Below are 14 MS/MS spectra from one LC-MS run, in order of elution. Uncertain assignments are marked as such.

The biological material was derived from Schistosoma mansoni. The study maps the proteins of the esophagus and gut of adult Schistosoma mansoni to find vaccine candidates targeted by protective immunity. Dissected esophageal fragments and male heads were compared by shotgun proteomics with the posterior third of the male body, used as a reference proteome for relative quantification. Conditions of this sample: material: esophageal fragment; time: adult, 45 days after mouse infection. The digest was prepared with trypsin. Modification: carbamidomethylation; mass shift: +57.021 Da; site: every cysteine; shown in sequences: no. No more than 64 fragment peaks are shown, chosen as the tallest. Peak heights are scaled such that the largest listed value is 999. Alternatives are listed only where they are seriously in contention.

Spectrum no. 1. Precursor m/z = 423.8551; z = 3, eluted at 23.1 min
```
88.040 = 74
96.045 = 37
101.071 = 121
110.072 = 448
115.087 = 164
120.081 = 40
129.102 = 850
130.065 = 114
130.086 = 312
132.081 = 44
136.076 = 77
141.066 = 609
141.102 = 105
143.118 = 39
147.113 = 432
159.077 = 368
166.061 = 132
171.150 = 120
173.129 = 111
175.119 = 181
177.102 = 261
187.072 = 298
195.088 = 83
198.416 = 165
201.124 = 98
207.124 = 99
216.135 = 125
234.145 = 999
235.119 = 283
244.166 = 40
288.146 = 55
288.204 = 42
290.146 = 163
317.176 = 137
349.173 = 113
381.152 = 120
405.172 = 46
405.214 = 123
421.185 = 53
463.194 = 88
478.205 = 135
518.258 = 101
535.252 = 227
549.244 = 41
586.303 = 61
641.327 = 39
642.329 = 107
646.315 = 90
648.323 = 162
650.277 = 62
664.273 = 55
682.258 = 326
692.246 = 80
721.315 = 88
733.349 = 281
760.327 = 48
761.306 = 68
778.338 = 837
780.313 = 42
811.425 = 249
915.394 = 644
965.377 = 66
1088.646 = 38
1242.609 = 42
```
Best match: ADAPHGADWDSK 0.99
Formula: C54H76N16O20
Error: +1.0 ppm
Intensity explained: 58%
Bonds covered: 9 of 11
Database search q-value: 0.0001
Residues the ladder does not order: A1-D2, A3-P4
Explained peaks:
  88.04 D immonium
  110.07 H immonium
  129.10 y(1)-H2O
  130.09 y(1)-NH3
  147.11 y(1)
  159.08 a(2)
  187.07 b(2)
  195.09 int. HG
  207.12 int. PH-CO
  216.14 y(2)-H2O
  234.15 y(2)
  235.12 int. PH
  349.17 y(3)
  381.15 int. HGAD
  421.19 int. DAPH
  478.21 int. PHGAD
  535.25 y(4)
  549.24 b(6)
  650.28 y(5)
  721.32 y(6)
  760.33 y(7)-H2O
  761.31 y(7)-NH3
  778.34 y(7)
  915.39 y(8)

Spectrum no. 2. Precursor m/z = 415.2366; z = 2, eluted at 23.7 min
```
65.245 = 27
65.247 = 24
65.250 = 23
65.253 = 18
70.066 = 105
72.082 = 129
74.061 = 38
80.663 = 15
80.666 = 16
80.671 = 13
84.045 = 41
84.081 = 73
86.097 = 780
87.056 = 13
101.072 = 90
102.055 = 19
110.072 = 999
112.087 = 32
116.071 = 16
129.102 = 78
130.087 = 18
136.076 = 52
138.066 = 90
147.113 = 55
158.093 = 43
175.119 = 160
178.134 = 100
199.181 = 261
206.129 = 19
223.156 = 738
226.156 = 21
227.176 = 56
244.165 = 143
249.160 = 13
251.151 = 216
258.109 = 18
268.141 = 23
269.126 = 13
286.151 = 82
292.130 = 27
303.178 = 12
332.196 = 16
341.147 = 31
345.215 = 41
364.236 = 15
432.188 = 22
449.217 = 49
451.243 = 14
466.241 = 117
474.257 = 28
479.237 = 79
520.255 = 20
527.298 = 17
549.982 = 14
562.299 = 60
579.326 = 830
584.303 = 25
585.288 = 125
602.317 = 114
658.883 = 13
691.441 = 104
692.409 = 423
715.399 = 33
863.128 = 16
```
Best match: HLYLAGR 0.90 or HIYLAGR 0.05
Formula: C38H60N12O9
Error: -2.4 ppm
Intensity explained: 64%
Bonds covered: 4 of 6
Residues the ladder does not order: Y3-L4, A5-G6
Explained peaks for the leading candidate:
  86.10 L/I immonium
  110.07 H immonium
  112.09 R-NH3 immonium
  136.08 Y immonium
  158.09 y(1)-NH3
  175.12 y(1)
  223.16 a(2)
  251.15 b(2)
  286.15 y(3)-NH3
  303.18 y(3)
  527.30 b(4)
  562.30 y(5)-NH3
  579.33 y(5)
  692.41 y(6)

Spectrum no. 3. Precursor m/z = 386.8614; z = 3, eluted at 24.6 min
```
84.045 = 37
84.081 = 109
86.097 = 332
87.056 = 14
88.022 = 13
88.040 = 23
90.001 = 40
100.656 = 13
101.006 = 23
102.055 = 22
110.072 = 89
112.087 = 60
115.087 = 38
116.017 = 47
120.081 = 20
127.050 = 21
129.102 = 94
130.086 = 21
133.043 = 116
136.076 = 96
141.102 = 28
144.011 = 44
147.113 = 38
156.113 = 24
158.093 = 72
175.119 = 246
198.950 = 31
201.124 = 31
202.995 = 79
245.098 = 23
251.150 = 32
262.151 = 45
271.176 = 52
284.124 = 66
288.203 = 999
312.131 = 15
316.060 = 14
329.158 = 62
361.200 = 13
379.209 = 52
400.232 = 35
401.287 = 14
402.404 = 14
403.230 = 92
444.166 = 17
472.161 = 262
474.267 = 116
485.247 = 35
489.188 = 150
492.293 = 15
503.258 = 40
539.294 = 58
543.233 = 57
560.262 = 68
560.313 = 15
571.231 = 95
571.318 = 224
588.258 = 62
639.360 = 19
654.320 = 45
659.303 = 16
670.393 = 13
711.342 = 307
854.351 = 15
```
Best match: CGDRVPADIR 0.99
Formula: C46H79N17O16S
Error: +1.1 ppm
Intensity explained: 63%
Bonds covered: 6 of 9
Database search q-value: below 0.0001
Residues the ladder does not order: C1-R4
Explained peaks:
  86.10 L/I immonium
  88.04 D immonium
  112.09 R-NH3 immonium
  133.04 a(1)
  158.09 y(1)-NH3
  175.12 y(1)
  245.10 b(4)^2
  271.18 y(2)-NH3
  284.12 int. PAD
  288.20 y(2)
  329.16 int. GDR
  403.23 y(3)
  472.16 b(4)-NH3
  474.27 y(4)
  489.19 b(4)
  560.26 a(5)
  571.23 b(5)-NH3
  571.32 y(5)
  588.26 b(5)
  670.39 y(6)
  854.35 b(8)-NH3

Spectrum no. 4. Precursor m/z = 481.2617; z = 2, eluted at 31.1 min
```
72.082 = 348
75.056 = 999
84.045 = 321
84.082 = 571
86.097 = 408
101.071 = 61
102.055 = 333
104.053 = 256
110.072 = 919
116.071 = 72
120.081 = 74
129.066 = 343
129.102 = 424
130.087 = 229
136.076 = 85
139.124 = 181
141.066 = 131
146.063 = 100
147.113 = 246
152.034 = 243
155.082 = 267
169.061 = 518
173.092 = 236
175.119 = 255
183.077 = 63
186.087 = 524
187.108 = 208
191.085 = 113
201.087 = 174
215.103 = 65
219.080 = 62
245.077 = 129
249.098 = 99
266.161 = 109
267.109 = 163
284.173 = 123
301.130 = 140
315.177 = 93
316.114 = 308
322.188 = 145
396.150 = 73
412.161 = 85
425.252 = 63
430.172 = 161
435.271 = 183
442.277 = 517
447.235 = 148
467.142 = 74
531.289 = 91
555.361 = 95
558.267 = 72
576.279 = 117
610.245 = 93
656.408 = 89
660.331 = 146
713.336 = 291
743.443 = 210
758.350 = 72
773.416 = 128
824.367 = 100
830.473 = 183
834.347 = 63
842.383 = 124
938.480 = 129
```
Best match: MSSTIPVAR 0.99
Formula: C40H72N12O13S
Error: +2.7 ppm
Intensity explained: 19%
Bonds covered: 6 of 8
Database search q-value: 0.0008
Residues the ladder does not order: P6-A8
Explained peaks:
  72.08 V immonium
  86.10 L/I immonium
  104.05 M immonium
  175.12 y(1)
  191.09 a(2)
  219.08 b(2)
  425.25 y(4)-NH3
  442.28 y(4)
  555.36 y(5)
  656.41 y(6)
  743.44 y(7)
  830.47 y(8)

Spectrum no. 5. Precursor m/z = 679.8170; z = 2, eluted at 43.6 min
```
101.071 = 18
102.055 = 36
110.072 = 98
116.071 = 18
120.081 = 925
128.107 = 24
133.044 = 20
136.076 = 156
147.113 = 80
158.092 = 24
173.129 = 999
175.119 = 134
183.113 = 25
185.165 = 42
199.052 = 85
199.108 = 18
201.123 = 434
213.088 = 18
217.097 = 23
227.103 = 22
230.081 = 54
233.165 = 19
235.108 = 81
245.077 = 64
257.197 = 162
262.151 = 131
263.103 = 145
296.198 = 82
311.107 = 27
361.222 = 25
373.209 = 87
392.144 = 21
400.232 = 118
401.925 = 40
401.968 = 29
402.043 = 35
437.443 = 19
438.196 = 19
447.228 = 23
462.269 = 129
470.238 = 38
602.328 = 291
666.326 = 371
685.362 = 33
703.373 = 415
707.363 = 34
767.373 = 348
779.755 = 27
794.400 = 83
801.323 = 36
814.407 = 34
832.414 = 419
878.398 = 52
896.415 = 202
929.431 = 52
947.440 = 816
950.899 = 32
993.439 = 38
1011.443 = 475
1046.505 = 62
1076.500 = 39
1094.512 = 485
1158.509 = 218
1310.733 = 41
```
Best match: SLFDETGM[Oxidation]TVSR 0.99
Formula: C56H91N15O22S
Error: +0.8 ppm
Intensity explained: 80%
Bonds covered: 9 of 11
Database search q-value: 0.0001
Residues the ladder does not order: S1-L2, G7-M8
Explained peaks:
  102.06 E immonium
  120.08 F immonium
  158.09 y(1)-NH3
  173.13 a(2)
  175.12 y(1)
  183.11 b(2)-H2O
  201.12 b(2)
  235.11 int. FD-CO
  245.08 int. DE
  262.15 y(2)
  263.10 int. FD
  361.22 y(3)
  392.14 int. FDE
  462.27 y(4)
  602.33 y(6)-CH4SO
  666.33 y(6)
  703.37 y(7)-CH4SO
  767.37 y(7)
  832.41 y(8)-CH4SO
  878.40 y(8)-H2O
  896.42 y(8)
  947.44 y(9)-CH4SO
  993.44 y(9)-H2O
  1011.44 y(9)
  1094.51 y(10)-CH4SO
  1158.51 y(10)

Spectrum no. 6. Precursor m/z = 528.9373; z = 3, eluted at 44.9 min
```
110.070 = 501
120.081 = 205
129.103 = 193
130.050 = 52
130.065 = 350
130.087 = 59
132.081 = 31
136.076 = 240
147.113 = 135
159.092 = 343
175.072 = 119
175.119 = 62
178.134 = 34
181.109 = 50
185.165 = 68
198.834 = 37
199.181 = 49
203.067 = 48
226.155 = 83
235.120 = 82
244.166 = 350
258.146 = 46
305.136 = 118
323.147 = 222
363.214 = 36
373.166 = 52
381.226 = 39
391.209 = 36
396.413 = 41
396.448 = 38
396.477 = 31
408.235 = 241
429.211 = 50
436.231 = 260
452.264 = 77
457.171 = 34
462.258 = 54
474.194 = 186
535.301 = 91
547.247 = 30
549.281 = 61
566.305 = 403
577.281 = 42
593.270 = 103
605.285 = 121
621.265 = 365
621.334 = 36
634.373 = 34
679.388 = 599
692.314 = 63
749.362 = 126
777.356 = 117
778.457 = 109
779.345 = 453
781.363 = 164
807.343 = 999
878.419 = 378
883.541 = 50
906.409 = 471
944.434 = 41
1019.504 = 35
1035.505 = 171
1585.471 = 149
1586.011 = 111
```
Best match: DSDRFWVLNAHPK 0.99
Formula: C72H105N21O20
Error: +3.5 ppm
Intensity explained: 71%
Bonds covered: 10 of 12
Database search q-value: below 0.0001
Residues the ladder does not order: D1-S2, D3-R4
Explained peaks:
  110.07 H immonium
  120.08 F immonium
  129.10 y(1)-H2O
  130.09 y(1)-NH3
  147.11 y(1)
  159.09 W immonium
  175.07 a(2)
  203.07 b(2)
  226.16 y(2)-H2O
  235.12 int. HP
  244.17 y(2)
  323.15 int. NAH
  363.21 y(3)-H2O
  381.23 y(3)
  436.23 int. LNAH
  452.26 y(4)
  457.17 b(4)-NH3
  474.19 b(4)
  549.28 y(5)-NH3
  566.31 y(5)
  593.27 a(5)
  605.29 int. DRFW
  621.27 b(5)
  679.39 y(6)
  778.46 y(7)
  779.35 a(6)
  807.34 b(6)
  878.42 a(7)
  906.41 b(7)
  1019.50 b(8)

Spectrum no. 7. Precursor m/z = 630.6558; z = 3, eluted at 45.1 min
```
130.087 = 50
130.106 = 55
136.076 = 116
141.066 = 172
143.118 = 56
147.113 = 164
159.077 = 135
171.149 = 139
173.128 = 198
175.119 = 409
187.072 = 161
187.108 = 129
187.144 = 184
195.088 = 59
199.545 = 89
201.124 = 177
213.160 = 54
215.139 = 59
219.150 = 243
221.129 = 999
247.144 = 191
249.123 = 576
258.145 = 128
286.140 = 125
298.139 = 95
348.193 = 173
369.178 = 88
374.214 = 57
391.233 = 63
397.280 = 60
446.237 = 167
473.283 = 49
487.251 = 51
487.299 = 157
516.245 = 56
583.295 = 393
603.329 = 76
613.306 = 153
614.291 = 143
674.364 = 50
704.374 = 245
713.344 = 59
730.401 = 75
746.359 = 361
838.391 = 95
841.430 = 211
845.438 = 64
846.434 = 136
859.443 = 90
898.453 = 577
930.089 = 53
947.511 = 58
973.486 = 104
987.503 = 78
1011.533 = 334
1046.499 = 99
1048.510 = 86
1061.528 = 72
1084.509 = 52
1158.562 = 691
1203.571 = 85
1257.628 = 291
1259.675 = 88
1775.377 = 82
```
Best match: ADVTFVVGQNIYHGNQK 0.99
Formula: C84H128N24O26
Error: +1.3 ppm
Intensity explained: 32%
Bonds covered: 10 of 16
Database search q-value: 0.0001
Residues the ladder does not order: A1-D2, T4-V6, G8-Q9, G14-Q16
Explained peaks:
  130.09 y(1)-NH3
  136.08 Y immonium
  147.11 y(1)
  159.08 a(2)
  187.07 b(2)
  258.15 a(3)
  286.14 b(3)
  348.19 int. VTF
  369.18 b(4)-H2O
  446.24 y(4)
  487.25 y(8)^2
  516.25 b(5)-H2O
  583.30 y(5)
  746.36 y(6)
  859.44 y(7)
  973.49 y(8)
  1084.51 y(9)-NH3
  1158.56 y(10)
  1257.63 y(11)

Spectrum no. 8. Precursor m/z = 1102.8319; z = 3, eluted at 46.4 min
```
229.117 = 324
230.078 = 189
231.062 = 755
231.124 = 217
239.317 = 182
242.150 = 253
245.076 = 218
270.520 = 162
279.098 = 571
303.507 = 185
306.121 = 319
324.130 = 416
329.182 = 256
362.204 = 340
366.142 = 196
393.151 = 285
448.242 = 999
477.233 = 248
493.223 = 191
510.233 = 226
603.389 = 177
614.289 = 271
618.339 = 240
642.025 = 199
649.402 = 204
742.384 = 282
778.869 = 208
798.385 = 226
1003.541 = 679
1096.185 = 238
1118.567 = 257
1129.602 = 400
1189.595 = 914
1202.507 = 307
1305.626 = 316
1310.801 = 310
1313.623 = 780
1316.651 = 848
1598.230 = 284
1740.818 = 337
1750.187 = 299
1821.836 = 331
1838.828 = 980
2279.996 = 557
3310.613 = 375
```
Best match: HGESVYNEENRFCGWHDADLSGQGITEAK 0.90
Formula: C140H204N42O50S
Error: +9.3 ppm
Intensity explained: 28%
Bonds covered: 7 of 28
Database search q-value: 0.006
Residues the ladder does not order: H1-E3, S4-V5, Y6-D17, L20-Q23, G24-I25, T26-K29
Explained peaks:
  306.12 b(3)-H2O
  324.13 b(3)
  329.18 y(3)-H2O
  393.15 b(4)-H2O
  448.24 y(4)
  510.23 b(5)
  618.34 y(6)
  1003.54 y(10)
  1118.57 y(11)
  1189.60 y(12)

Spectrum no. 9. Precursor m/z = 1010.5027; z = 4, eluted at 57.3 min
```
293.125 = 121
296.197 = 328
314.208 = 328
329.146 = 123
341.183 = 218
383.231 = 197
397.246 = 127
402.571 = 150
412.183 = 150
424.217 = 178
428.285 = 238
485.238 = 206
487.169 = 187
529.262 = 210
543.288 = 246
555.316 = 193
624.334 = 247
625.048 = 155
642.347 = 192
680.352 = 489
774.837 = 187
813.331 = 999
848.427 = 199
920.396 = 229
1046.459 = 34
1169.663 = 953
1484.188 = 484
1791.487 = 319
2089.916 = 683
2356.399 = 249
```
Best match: IVTSTGTVTIVPTPGFQIHPPRPQPECISDYCSNGGR 0.60
Explained peaks:
  296.20 b(3)-H2O
  314.21 b(3)
  383.23 b(4)-H2O
  642.35 b(7)-H2O
  680.35 int. PGFQIH
  813.33 y(7)
  1484.19 y(26)^2
  2089.92 y(18)

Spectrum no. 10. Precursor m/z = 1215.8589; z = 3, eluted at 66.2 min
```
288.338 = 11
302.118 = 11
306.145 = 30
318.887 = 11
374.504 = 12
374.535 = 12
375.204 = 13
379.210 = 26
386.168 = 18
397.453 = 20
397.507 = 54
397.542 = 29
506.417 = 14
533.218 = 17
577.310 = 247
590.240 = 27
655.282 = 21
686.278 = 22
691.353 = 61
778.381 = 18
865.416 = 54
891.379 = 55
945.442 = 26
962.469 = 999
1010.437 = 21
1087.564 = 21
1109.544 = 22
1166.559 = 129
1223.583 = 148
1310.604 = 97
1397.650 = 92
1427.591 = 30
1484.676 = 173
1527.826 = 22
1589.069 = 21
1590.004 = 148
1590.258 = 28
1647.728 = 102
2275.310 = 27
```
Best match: TGFMGGGPGFTGGTSDYTSGYYSSSGGFPSSNPTGFR 0.90
Formula: C160H221N41O56S
Error: +3.3 ppm
Intensity explained: 83%
Bonds covered: 16 of 36
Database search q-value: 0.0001
Residues the ladder does not order: T1-F3, M4-T11, G12-D16, Y17-Y21, P33-T34, G35-R37
Explained peaks:
  306.15 b(3)
  379.21 y(3)
  386.17 int. PSSN
  533.22 b(6)-H2O
  577.31 y(5)
  590.24 b(7)-H2O
  691.35 y(6)
  778.38 y(7)
  865.42 y(8)
  891.38 b(10)-H2O
  945.44 y(9)-NH3
  962.47 y(9)
  1010.44 b(11)
  1109.54 y(10)
  1166.56 y(11)
  1223.58 y(12)
  1310.60 y(13)
  1397.65 y(14)
  1427.59 b(16)
  1484.68 y(15)
  1647.73 y(16)

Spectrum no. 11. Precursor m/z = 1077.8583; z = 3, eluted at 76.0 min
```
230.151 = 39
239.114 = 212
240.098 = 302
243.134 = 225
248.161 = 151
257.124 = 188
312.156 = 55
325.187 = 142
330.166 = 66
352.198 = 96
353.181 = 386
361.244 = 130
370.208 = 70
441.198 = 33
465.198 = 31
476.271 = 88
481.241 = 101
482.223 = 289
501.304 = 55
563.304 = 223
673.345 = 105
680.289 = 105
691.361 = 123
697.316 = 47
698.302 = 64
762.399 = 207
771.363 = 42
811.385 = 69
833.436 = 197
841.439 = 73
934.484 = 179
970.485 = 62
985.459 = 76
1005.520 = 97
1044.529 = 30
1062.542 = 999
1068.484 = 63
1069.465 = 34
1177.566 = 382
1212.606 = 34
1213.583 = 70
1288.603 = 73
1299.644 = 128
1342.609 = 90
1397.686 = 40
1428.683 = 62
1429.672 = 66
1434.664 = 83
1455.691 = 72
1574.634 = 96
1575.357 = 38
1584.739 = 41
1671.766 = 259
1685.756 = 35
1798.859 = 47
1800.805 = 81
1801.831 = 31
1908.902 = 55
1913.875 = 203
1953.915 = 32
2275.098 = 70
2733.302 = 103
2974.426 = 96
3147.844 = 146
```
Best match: QQLESELEEVVDRLEEQDGATAAQSDLTK 0.99
Formula: C133H219N37O56
Error: +3.2 ppm
Intensity explained: 71%
Bonds covered: 16 of 28
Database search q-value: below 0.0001
Residues the ladder does not order: S5-E8, E9-E15, E16-Q17, T28-K29
Explained peaks:
  230.15 y(2)-H2O
  239.11 b(2)-H2O
  240.10 b(2)-NH3
  243.13 int. LE
  248.16 y(2)
  257.12 b(2)
  312.16 int. LES-H2O
  330.17 int. LES
  352.20 b(3)-H2O
  353.18 b(3)-NH3
  361.24 y(3)
  370.21 b(3)
  476.27 y(4)
  481.24 b(4)-H2O
  482.22 b(4)-NH3
  563.30 y(5)
  673.35 y(6)-H2O
  691.36 y(6)
  697.32 b(6)-H2O
  698.30 b(6)-NH3
  762.40 y(7)
  811.39 b(7)-NH3
  833.44 y(8)
  934.48 y(9)
  1005.52 y(10)
  1044.53 y(11)-H2O
  1062.54 y(11)
  1068.48 b(9)-H2O
  1069.47 b(9)-NH3
  1177.57 y(12)
  1288.60 y(13)-NH3
  1434.66 y(14)
  1908.90 b(16)-H2O
  2275.10 y(21)
  2733.30 y(25)

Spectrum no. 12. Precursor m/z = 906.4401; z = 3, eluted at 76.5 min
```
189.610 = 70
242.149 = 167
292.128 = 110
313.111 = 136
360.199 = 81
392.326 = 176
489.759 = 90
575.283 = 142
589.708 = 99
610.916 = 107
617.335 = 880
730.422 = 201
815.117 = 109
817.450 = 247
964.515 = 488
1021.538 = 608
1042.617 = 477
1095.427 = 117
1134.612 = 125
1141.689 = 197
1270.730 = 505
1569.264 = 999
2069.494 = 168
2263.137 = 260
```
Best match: IQFGEITDDAYQSDLGFSLGSLGQR 0.90
Formula: C119H181N31O42
Error: +0.2 ppm
Intensity explained: 46%
Bonds covered: 9 of 24
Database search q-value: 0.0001
Residues the ladder does not order: I1-Q2, F3-E5, I6-D14, G20-L22, G23-R25
Explained peaks:
  242.15 b(2)
  292.13 int. YQ
  360.20 y(3)
  575.28 b(5)
  617.34 y(6)
  730.42 y(7)
  817.45 y(8)
  964.52 y(9)
  1021.54 y(10)
  1134.61 y(11)

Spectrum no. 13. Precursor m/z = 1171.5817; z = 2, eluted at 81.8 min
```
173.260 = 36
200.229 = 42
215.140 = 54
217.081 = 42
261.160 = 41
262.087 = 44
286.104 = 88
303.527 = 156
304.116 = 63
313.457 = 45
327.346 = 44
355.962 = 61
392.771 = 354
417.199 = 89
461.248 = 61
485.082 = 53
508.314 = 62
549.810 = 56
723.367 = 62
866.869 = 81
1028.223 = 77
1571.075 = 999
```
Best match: SSELIFEDQDNGLWTVTLFK 0.60
Explained peaks:
  286.10 b(3)-H2O
  304.12 b(3)
  417.20 b(4)
  508.31 y(4)

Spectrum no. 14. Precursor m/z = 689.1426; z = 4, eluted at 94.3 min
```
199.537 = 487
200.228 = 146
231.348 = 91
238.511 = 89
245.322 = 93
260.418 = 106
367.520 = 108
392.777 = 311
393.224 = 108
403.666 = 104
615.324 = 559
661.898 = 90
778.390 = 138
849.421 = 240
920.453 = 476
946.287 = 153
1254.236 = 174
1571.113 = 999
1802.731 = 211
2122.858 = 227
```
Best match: RPLRSVGTALSIAVGLLEAAYPNTGAR 0.60
Explained peaks:
  615.32 y(6)
  661.90 b(13)^2
  778.39 y(7)
  849.42 y(8)
  920.45 y(9)